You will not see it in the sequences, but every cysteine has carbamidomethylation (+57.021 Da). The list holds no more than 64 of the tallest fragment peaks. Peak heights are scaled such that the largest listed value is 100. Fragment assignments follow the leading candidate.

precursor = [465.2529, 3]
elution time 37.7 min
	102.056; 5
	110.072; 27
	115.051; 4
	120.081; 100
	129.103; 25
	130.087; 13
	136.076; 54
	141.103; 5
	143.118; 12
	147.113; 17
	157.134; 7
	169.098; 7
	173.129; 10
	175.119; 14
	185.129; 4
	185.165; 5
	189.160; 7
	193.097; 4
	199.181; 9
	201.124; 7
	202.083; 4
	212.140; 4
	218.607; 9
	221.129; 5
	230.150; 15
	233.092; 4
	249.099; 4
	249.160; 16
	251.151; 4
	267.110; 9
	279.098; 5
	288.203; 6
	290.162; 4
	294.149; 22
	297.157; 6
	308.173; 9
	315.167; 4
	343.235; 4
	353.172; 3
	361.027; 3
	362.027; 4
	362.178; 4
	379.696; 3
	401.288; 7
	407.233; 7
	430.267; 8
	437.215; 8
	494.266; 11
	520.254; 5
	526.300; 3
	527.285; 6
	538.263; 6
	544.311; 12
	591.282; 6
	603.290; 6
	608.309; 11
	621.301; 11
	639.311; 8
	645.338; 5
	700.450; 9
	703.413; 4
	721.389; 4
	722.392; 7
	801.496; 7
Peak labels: 136.08 = immonium Y | 175.12 = y1 | 249.16 = a2 | 288.20 = y2 | 401.29 = y3 | 700.45 = y5 | 801.50 = y6
Top hit: IYDSNTGK[GG]LIR [very high]
Modified residues: a diglycine remnant of ubiquitin on K8
Theoretical neutral mass: 1392.7361 Da
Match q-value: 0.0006

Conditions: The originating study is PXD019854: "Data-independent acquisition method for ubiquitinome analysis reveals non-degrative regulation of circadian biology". Source species: Homo sapiens. The study develops a data-independent acquisition workflow for antibody-enriched diGly (ubiquitin remnant) peptides and applies it to TNF signaling and the circadian ubiquitinome in human cell lines. Sample conditions: strain: U2OS; material: cells; treatment: MG132 (proteasome inhibitor); dose: 10 µM; time: 4 h; medium: DMEM with 10% fetal bovine serum; extract: diGly (K-ε-GG) antibody enrichment; fraction: pool P1. Proteins were proteolysed with trypsin. The instrument in this experiment was Q Exactive; ions were fragmented by HCD.